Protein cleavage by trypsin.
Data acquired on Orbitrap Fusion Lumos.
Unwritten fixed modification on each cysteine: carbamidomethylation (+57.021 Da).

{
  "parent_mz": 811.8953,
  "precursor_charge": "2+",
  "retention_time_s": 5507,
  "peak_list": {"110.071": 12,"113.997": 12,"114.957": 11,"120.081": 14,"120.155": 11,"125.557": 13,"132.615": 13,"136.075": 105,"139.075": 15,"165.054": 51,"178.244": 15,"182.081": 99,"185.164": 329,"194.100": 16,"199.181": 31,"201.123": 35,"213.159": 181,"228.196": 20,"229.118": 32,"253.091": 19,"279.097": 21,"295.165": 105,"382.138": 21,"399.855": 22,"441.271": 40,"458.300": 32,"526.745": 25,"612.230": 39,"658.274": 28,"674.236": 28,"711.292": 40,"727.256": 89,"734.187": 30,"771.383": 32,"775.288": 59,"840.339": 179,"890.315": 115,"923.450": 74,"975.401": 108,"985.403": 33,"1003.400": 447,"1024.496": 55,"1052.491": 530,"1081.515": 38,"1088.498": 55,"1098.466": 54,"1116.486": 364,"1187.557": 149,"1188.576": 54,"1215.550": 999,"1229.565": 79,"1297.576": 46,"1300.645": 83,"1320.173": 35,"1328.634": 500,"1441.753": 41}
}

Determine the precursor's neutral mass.
Subtract 1.00728 from the m/z and multiply the result by 2: 1621.776 Da.

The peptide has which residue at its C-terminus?
Residue: tyrosine (Y).

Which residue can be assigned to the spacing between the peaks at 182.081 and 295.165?
Gap of 113.084 observed, consistent with residue mass 113.084 for leucine or isoleucine (L/I).

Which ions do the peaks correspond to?
182.081: y1 +Y | 295.165: y2 +I | 213.159: b2 +VI | 441.271: b4 +ID | 923.450: b8 | 1052.491: b9 +E | 526.745: b9++ | 1215.550: b10 +Y | 1328.634: b11 +I | 185.164: a2 | 1024.496: a9 | 1187.557: a10 | 1300.645: a11 | 201.123: int. ID-CO | 229.118: int. ID | 253.091: int. DH | 110.071: imm. H | 136.075: imm. Y

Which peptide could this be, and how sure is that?
VIIDTEDHEYIIY
Probability: 90%
Could also be: -

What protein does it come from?
UPF0457 protein SAV2173 (SAV2173, Q931G8), residues 61 to 73.

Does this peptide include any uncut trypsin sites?
None present.

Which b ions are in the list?
b2, b4, b8, b9, b10 and b11.